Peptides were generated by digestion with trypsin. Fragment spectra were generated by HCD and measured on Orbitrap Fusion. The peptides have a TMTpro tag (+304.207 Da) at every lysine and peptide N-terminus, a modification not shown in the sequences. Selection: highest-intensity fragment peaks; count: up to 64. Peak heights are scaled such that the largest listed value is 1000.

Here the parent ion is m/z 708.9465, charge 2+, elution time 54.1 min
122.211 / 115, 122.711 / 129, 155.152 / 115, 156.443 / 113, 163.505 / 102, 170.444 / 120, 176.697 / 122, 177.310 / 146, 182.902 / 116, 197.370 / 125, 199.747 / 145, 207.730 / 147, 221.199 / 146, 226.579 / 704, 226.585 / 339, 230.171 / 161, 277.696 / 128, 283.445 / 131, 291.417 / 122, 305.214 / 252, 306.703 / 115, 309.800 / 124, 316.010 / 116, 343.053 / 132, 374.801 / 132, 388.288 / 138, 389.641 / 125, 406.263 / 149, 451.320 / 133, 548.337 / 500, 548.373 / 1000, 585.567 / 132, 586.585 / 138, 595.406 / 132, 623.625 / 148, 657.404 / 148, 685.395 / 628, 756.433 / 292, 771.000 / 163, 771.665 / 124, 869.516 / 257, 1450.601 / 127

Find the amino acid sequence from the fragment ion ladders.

The precursor is at m/z 708.9465, its charge is 2+, and its neutral mass is 1415.878 Da.

We read the b series from the N-terminus, starting from a proton (1.007):
b1 406.263: +405.256 = T with the terminal +304.21
b3 548.337: +142.074 = a gap consistent with A + A
b4 685.395: +137.058 = H
b5 756.433: +71.038 = A
b6 869.516: +113.083 = L/I
Final b -> MH+ less water: 529.36 = perhaps K(+304.21) + P (order unknown)

Reading, N- to C-terminus: T[142.074]HAL[529.36] (unresolved stretches are given as masses). Mass does not tell L from I, so L stands for either.

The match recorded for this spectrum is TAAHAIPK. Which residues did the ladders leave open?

AA weighs 142.074, for the gap of 142.074.
PK[TMTpro] weighs 529.355, for the gap of 529.36.
The peptide's calculated mass is 1415.875 Da.

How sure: 98%
Fragment assignments:
451.320 → y1
548.373 → y2
406.263 → b1
548.337 → b3
685.395 → b4
756.433 → b5
869.516 → b6
657.404 → a4
305.214 → whole tag